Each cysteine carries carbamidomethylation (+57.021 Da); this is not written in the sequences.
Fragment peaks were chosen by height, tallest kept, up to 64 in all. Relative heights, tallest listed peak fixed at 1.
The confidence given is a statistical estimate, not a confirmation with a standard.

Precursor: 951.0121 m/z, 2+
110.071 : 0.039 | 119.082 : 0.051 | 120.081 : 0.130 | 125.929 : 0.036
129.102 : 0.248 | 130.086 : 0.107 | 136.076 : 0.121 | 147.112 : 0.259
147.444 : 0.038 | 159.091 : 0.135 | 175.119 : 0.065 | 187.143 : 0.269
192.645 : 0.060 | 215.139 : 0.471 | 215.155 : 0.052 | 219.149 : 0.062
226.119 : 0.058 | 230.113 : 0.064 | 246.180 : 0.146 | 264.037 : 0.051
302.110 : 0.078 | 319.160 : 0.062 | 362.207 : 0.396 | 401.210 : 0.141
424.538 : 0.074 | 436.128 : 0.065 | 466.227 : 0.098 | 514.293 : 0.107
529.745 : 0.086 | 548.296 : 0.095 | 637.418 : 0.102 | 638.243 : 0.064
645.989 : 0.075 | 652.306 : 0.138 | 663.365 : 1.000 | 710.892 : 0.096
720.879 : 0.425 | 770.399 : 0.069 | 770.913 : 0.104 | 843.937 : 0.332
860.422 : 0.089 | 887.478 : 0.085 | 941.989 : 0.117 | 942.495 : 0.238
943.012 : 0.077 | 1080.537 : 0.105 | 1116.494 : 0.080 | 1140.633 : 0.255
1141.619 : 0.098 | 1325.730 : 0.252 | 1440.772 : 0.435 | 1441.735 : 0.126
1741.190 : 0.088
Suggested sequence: TLFVN(deam)GQPRPLESSQVK - very high
Theoretical neutral mass: 1900.0054 Da
Precursor mass error: +2.2 ppm
Explained intensity: 66%
Bonds covered: 9 of 16
From protein: Protein TFG (TFG, Q92734)
Neutral mass: 1900.010 Da
Matched peaks:
110.071 : 0.039 unknown | 119.082 : 0.051 unknown | 120.081 : 0.130 immonium F | 125.929 : 0.036 unknown
129.102 : 0.248 y1-H2O | 130.086 : 0.107 y1-NH3 | 136.076 : 0.121 unknown | 147.112 : 0.259 y1
147.444 : 0.038 unknown | 159.091 : 0.135 unknown | 175.119 : 0.065 unknown | 187.143 : 0.269 a2
192.645 : 0.060 unknown | 215.139 : 0.471 b2 | 215.155 : 0.052 unknown | 219.149 : 0.062 unknown
226.119 : 0.058 int(QP) | 230.113 : 0.064 unknown | 246.180 : 0.146 y2 | 264.037 : 0.051 unknown
302.110 : 0.078 unknown | 319.160 : 0.062 unknown | 362.207 : 0.396 b3 | 401.210 : 0.141 unknown
424.538 : 0.074 unknown | 436.128 : 0.065 unknown | 466.227 : 0.098 unknown | 514.293 : 0.107 unknown
529.745 : 0.086 unknown | 548.296 : 0.095 y5 | 637.418 : 0.102 unknown | 638.243 : 0.064 unknown
645.989 : 0.075 unknown | 652.306 : 0.138 unknown | 663.365 : 1.000 y12^2+ | 710.892 : 0.096 unknown
720.879 : 0.425 b13^2+ | 770.399 : 0.069 y14^2+ | 770.913 : 0.104 unknown | 843.937 : 0.332 y15^2+
860.422 : 0.089 unknown | 887.478 : 0.085 y8 | 941.989 : 0.117 p-H2O^2+ | 942.495 : 0.238 p-NH3^2+
943.012 : 0.077 unknown | 1080.537 : 0.105 unknown | 1116.494 : 0.080 unknown | 1140.633 : 0.255 y10
1141.619 : 0.098 unknown | 1325.730 : 0.252 y12 | 1440.772 : 0.435 b13 | 1441.735 : 0.126 unknown
1741.190 : 0.088 unknown

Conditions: Sampled organism(s): Homo sapiens. The peptide ions were fragmented by HCD.